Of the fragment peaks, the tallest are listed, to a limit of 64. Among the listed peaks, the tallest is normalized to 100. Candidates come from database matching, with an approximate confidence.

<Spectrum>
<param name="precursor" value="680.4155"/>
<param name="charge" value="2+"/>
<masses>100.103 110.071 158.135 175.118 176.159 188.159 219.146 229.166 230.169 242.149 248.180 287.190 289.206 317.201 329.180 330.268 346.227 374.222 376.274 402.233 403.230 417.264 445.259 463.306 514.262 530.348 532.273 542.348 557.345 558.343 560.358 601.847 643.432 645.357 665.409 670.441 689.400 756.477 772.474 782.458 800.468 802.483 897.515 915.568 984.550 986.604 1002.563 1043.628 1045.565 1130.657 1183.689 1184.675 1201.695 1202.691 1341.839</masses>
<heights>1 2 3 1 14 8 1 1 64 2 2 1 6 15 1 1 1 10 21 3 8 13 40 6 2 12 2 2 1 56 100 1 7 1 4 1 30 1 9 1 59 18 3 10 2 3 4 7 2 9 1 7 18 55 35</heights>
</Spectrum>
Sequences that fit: {"(tmt)-SGALIEPSK(tmt)": "99%"}
Mods: a TMT 6/10/11-plex tag on the N-terminus and a TMT 6/10/11-plex tag on K9
Elemental formula: C55[13C]8H108N12[15N]2O18
Precursor mass error: -0.8 ppm
Intensity explained: 72%
Backbone bonds with an ion: 8 of 8
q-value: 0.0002
Taxon: Nematostella vectensis
Observed mass: 1358.816 Da
Peak annotations: intact tag at 230.169, GAL internal at 242.149, a1 at 289.206, b1 at 317.201, a2 at 346.227, b2 at 374.222, y1 at 376.274, a3 at 417.264, b3 at 445.259, y2 at 463.306, a4 at 530.348, y3-H2O at 542.348, b4 at 558.343, y3 at 560.358, y4 at 689.400, a6 at 772.474, b6-H2O at 782.458, b6 at 800.468, y5 at 802.483, b7 at 897.515, y6 at 915.568, b8 at 984.550, y7 at 986.604, y8 at 1043.628

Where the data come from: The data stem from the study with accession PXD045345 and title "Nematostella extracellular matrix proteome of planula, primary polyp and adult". Material from Nematostella vectensis was analysed. Sample details: material: decellularized mesoglea (extracellular matrix). Digestion of the proteins employed trypsin. Note that the instrument was Q Exactive.